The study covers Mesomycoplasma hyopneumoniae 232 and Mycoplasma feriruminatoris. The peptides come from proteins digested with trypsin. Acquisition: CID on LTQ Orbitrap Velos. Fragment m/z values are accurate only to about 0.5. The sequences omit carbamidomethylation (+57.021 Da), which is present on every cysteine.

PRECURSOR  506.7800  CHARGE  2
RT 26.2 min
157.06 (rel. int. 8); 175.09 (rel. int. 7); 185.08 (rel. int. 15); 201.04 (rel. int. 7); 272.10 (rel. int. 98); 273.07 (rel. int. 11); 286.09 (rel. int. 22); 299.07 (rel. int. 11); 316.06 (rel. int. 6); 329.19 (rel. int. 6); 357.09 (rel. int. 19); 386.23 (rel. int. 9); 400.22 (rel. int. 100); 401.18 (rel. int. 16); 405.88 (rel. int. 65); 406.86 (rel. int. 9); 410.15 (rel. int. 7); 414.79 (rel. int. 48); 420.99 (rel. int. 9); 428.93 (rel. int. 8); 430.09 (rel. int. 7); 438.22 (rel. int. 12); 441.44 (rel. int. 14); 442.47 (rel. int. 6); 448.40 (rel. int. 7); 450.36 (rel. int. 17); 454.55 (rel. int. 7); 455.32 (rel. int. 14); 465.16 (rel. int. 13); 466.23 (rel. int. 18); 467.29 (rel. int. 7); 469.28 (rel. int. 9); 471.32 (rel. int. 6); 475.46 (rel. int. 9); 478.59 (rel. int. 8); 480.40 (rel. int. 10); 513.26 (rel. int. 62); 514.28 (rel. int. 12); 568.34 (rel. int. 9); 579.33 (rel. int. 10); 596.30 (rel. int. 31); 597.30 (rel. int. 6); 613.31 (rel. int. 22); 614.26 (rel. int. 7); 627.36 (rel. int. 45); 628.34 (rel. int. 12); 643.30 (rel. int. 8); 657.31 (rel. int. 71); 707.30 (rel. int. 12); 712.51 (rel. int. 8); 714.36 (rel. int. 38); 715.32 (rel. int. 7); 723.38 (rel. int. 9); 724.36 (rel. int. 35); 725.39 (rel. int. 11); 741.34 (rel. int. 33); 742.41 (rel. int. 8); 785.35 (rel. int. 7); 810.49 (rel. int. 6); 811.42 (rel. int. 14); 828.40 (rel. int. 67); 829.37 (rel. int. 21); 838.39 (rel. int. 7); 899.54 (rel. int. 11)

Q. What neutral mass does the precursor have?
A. From (m/z − 1.00728) × 2 we get 1011.545 Da.

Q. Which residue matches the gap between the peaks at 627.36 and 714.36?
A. Spacing 87.00 -> serine (S), residue mass 87.03.

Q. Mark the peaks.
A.
- 175.09: y(1) +R
- 272.10: y(2) +P
- 400.22: y(3) +Q
- 513.26: y(4) +I
- 627.36: y(5) +N
- 714.36: y(6) +S
- 828.40: y(7) +N
- 414.79: y(7)++
- 899.54: y(8) +A
- 450.36: y(8)++
- 185.08: b(2) +LA
- 299.07: b(3) +N
- 386.23: b(4) +S
- 613.31: b(6) +NI
- 741.34: b(7) +Q
- 838.39: b(8) +P
- 811.42: y(7)-NH3
- 596.30: b(6)-NH3
- 723.38: b(7)-H2O
- 724.36: b(7)-NH3
- 401.18: y(3) M+1
- 514.28: y(4) M+1
- 597.30: b(6)-NH3 M+1
- 614.26: b(6) M+1
- 628.34: y(5) M+1
- 715.32: y(6) M+1
- 725.39: b(7)-NH3 M+1
- 742.41: b(7) M+1
- 829.37: y(7) M+1

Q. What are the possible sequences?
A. LANSNIQPR
Probability correct: 99%

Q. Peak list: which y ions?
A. y1, y2, y3, y4, y5, y6, y7 and y8.